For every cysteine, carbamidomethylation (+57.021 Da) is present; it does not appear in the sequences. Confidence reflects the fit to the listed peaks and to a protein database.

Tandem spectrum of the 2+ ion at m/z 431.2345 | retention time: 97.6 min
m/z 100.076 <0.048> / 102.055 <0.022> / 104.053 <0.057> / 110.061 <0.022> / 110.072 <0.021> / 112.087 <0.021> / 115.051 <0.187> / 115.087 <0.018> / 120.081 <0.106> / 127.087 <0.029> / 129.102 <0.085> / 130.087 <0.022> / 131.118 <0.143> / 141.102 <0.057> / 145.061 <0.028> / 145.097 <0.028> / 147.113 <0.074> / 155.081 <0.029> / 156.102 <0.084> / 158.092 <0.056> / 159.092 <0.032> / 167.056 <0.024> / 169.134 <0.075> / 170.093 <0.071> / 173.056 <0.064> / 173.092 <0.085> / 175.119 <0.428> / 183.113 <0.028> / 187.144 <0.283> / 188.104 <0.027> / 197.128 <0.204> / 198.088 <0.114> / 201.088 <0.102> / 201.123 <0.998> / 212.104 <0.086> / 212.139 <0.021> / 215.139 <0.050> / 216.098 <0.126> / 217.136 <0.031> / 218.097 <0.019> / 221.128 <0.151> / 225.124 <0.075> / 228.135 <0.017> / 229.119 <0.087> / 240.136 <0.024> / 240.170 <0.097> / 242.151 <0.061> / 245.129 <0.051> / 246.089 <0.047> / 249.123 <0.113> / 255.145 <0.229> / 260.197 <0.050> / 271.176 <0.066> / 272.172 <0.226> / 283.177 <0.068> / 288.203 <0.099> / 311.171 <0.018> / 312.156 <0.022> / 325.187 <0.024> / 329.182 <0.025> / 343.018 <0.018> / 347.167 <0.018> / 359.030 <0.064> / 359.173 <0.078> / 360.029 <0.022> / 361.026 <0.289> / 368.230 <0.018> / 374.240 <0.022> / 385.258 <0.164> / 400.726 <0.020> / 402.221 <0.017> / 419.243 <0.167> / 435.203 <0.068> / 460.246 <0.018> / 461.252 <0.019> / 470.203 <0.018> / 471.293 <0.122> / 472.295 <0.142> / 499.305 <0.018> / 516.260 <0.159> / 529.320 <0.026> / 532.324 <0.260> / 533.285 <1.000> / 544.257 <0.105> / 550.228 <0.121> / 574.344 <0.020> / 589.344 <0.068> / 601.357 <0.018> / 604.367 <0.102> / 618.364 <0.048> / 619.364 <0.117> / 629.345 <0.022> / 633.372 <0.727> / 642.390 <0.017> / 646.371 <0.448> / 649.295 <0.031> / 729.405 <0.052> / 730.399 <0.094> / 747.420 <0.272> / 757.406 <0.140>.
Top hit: (carb)-ATINMLR
Probability correct: 85%
Other contenders: none close
PTMs: carbamylation on the N-terminus | Formula: C35H64N12O11S | Monoisotopic mass: 860.4538 Da | Precursor error: +0.7 ppm | Intensity explained: 33% | Bond coverage: 6 of 6 | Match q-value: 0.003 | Order not shown by the fragments: none
What each peak is:
y4: 533.285
y5: 646.371
y1: 175.119
y6: 747.420
b1: 115.051
y3: 419.243
y4-NH3: 516.260
b2: 216.098
b2-H2O: 198.088
y2: 288.203
y6-NH3: 730.399
int INM: 359.173
y2-NH3: 271.176
Imm-M: 104.053
y1-NH3: 158.092
y6-H2O: 729.405
a2: 188.104
b3: 329.182
y5-NH3: 629.345
Imm-R-NH3: 112.087
b3-H2O: 311.171
y3-NH3: 402.221

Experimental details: Digestion enzyme: trypsin. Acquisition instrument: Q Exactive.